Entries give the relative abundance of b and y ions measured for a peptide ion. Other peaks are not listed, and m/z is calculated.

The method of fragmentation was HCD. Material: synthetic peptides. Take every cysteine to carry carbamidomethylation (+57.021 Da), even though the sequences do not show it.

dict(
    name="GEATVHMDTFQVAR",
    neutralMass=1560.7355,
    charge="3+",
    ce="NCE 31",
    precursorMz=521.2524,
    data=[(552.77, 100, "y9^2"), (688.34, 94, "y12^2"), (187.07, 63, "b2"), (967.47, 55, "y8"), (473.28, 48, "y4"), (836.43, 34, "y7"), (345.22, 33, "y3"), (175.12, 32, "y1"), (602.30, 26, "y10^2"), (652.82, 16, "y11^2"), (1104.53, 15, "y9"), (721.40, 15, "y6"), (620.35, 13, "y5"), (246.16, 12, "y2"), (361.20, 9, "y6^2"), (595.28, 6, "b6"), (258.11, 5, "b3"), (942.40, 5, "b9")]
)

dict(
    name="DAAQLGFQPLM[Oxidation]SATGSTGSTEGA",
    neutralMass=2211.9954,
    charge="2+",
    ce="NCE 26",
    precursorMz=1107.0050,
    data=[(1382.61, 100, "y15"), (831.40, 94, "b8"), (499.25, 70, "b5"), (386.17, 69, "b4"), (703.34, 64, "b7"), (258.11, 52, "b3"), (556.27, 37, "b6"), (867.37, 33, "y10"), (766.32, 27, "y9"), (622.27, 26, "y7"), (1025.44, 21, "y12"), (377.17, 21, "y4"), (1172.47, 19, "y13"), (187.07, 19, "b2"), (1188.57, 18, "b11"), (521.22, 18, "y6"), (709.30, 15, "y8"), (1714.76, 15, "y18"), (1041.54, 14, "b10"), (1510.67, 13, "y16"), (276.12, 11, "y3"), (464.20, 11, "y5"), (938.41, 8, "y11"), (1447.69, 8, "b14"), (1275.60, 8, "b12"), (1504.71, 6, "b15"), (147.08, 6, "y2"), (1591.74, 5, "b16")]
)

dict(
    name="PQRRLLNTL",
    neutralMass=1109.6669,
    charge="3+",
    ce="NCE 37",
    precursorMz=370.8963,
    data=[(439.77, 100, "b7^2"), (269.66, 81, "b4^2"), (132.10, 54, "y1"), (382.75, 41, "b6^2"), (326.21, 38, "b5^2"), (226.12, 13, "b2"), (233.15, 8, "y2"), (460.28, 7, "y4"), (538.32, 7, "b4"), (651.40, 6, "b5"), (382.22, 5, "b3"), (490.29, 3, "b8^2")]
)